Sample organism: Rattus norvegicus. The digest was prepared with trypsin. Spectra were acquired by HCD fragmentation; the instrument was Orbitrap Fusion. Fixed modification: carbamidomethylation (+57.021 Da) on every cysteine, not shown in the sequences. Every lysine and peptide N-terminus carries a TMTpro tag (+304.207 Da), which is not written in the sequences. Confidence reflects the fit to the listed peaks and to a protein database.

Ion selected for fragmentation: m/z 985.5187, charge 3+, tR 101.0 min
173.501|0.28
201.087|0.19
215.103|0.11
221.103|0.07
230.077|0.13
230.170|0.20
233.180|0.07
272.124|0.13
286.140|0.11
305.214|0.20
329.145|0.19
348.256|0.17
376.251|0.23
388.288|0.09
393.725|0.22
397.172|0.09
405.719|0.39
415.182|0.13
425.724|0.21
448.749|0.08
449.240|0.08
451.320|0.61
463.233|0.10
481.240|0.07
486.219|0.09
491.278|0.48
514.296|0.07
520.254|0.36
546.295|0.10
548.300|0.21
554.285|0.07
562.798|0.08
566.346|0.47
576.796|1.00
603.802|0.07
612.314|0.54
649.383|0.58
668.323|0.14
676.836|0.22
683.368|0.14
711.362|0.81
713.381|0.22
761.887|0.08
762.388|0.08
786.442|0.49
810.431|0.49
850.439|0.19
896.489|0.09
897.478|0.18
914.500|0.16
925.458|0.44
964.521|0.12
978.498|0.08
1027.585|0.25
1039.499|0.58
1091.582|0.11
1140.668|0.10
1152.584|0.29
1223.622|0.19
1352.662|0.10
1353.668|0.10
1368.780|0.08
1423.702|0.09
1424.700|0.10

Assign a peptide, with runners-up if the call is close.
{"ADGYVDNLAEAVDLLLQHM[+15.9949]DK": 0.99}

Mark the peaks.
201.087 (internal-AE) | 215.103 (internal-VD) | 230.077 (internal-DN) | 272.124 (internal-AEA) | 286.140 (internal-AVD) | 305.214 (tag ion) | 329.145 (internal-VDN) | 348.256 (a1) | 376.251 (b1) | 393.725 (y4-CH4SO++) | 415.182 (internal-EAVD) | 425.724 (y4++) | 451.320 (y1) | 481.240 (y5-NH3++) | 491.278 (b2) | 514.296 (y6-CH4SO++) | 546.295 (y6++) | 548.300 (b3) | 566.346 (y2) | 649.383 (y3-CH4SO) | 683.368 (a4) | 711.362 (b4) | 713.381 (y3) | 786.442 (y4-CH4SO) | 810.431 (b5) | 850.439 (y4) | 914.500 (y5-CH4SO) | 925.458 (b6) | 978.498 (y5) | 1027.585 (y6-CH4SO) | 1039.499 (b7) | 1091.582 (y6) | 1140.668 (y7-CH4SO) | 1152.584 (b8) | 1223.622 (b9) | 1352.662 (b10) | 1353.668 (b10 13C) | 1368.780 (y9-CH4SO) | 1423.702 (b11) | 1424.700 (b11 13C)

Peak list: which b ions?
b1, b2, b3, b4, b5, b6, b7, b8, b9, b10 and b11.

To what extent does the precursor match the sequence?
Error in ppm: -0.3 (calculated m/z 985.5190).

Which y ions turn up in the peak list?
y1, y2, y3, y4, y5 and y6.